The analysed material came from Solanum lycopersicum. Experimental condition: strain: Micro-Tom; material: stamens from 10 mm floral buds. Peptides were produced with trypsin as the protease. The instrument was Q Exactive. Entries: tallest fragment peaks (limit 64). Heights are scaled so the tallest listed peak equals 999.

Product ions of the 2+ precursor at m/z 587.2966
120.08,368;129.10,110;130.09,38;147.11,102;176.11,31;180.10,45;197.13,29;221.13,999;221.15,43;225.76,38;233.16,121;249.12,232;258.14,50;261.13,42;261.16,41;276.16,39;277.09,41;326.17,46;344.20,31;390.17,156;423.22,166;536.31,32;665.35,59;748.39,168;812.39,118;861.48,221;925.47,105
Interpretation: TFLM(ox)EIFEK (99%)
Modified residues: oxidation on M4
Molecular formula: C55H84N10O16S
Precursor mass error: -0.1 ppm
Intensity explained: 93%
Bond coverage: 7 of 8
Protein match: Hydroxymethylglutaryl-CoA synthase (HMGS1, A0A3Q7IPS6)
Observed mass: 1172.579 Da
Order not fixed by the main ion series: T1-F2
Fragment matches:
120.08: imm(F)
129.10: y1-H2O
130.09: y1-NH3
147.11: y1
221.13: a2
233.16: internal FL-CO
249.12: b2
258.14: y2-H2O
261.13: internal LM(ox)
261.16: internal FL
276.16: y2
277.09: internal M(ox)E
344.20: b3-H2O
390.17: internal LM(ox)E
423.22: y3
536.31: y4
665.35: y5
748.39: y6-CH4SO
812.39: y6
861.48: y7-CH4SO
925.47: y7